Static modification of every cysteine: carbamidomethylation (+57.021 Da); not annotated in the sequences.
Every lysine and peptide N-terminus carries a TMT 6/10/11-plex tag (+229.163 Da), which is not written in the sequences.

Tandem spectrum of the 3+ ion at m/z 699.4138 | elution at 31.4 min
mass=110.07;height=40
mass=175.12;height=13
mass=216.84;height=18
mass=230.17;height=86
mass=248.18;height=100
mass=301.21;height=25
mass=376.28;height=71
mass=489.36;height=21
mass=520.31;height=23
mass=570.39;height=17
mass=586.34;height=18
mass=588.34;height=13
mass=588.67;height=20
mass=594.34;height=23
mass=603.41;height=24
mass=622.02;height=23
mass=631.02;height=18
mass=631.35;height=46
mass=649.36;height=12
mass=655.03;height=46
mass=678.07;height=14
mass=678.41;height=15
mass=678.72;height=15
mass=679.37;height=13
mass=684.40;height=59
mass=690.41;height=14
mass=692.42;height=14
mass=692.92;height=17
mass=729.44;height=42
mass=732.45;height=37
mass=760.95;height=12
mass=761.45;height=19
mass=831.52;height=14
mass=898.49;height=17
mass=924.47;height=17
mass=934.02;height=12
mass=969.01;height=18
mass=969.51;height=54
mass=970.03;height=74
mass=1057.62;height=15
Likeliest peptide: ASVLEPGRPASAGNALK (confidence 90%)
Modified residues: only the fixed ones
Calculated monoisotopic mass: 2095.2155 Da
Explained intensity: 30%
Protein match: Reticulon-4 receptor (Rtn4r, Q99M75)
Measured neutral mass: 2095.220 Da
Ions assigned: 376.28 y1; 489.36 y2; 1057.62 y9; 684.40 y12(2+); 301.21 b1; 729.44 b5; 520.31 b8(2+); 230.17 intact tag

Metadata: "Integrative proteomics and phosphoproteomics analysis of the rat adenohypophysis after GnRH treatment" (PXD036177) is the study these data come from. Taxon: Rattus norvegicus. Conditions of this sample: material: adenohypophysis; multiplexed conditions: negative control and GnRH (gonadorelin) treated. Cleaved with trypsin. Fragment spectra were generated by HCD and measured on Q Exactive HF.